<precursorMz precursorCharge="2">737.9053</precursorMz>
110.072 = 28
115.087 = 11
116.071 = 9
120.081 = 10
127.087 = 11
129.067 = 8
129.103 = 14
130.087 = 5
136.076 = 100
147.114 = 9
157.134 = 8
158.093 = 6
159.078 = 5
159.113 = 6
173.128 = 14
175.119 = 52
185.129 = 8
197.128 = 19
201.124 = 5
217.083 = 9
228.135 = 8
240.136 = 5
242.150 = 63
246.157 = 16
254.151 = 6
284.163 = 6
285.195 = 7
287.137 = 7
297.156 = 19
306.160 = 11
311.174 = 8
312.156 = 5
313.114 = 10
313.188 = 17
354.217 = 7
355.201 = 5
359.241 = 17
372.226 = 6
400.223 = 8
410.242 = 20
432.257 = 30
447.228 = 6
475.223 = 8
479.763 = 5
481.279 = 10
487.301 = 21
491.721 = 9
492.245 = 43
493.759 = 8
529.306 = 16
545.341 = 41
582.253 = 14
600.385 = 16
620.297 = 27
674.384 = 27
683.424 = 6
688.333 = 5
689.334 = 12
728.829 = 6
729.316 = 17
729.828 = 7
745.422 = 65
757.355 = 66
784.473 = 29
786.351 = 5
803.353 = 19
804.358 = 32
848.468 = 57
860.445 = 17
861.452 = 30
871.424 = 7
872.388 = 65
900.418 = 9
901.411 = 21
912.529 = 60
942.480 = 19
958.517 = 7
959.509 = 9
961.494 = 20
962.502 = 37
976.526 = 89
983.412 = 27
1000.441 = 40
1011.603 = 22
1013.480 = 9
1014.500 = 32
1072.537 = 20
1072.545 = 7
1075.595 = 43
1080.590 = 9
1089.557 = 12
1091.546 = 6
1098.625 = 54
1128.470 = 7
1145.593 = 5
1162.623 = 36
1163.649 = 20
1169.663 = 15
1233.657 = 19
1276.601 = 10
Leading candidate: GALASVQTM[Oxidation]IQLAR
Chance of being right: 0.99
Runners-up: none
PTMs: oxidation on M9 | Chemical formula: C62H111N19O20S | Theoretical neutral mass: 1473.7973 Da | Precursor error: -0.9 ppm | Backbone bonds with an ion: 11 of 13 | Protein: Bifunctional protein HldE (hldE, A0A7H8UCX4) | Residues: 155-168 | Taxon: Enterobacter cloacae | Measured neutral mass: 1473.796 Da
Fragment assignments: 129.067 = b2, 158.093 = y1-NH3, 175.119 = y1, 242.150 = b3, 246.157 = y2, 285.195 = a4, 313.188 = b4, 359.241 = y3, 372.226 = a5, 400.223 = b5, 479.763 = y8-H2O++, 481.279 = b6-H2O, 487.301 = y4, 600.385 = y5, 683.424 = y6-CH4SO, 784.473 = y7-CH4SO, 848.468 = y7, 912.529 = y8-CH4SO, 958.517 = y8-H2O, 959.509 = y8-NH3, 976.526 = y8, 1011.603 = y9-CH4SO, 1075.595 = y9, 1098.625 = y10-CH4SO, 1145.593 = y10-NH3, 1162.623 = y10, 1169.663 = y11-CH4SO, 1233.657 = y11

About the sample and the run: The sample was prepared from Enterobacter cloacae. Recorded for this sample: strain: ATCC 23355; material: cell lysate; extract: streptavidin enrichment of click-labelled proteins. Digested with trypsin. Spectra were acquired on Q Exactive Plus. Processing: isotope clusters collapsed and converted to charge 1; other peaks left as measured.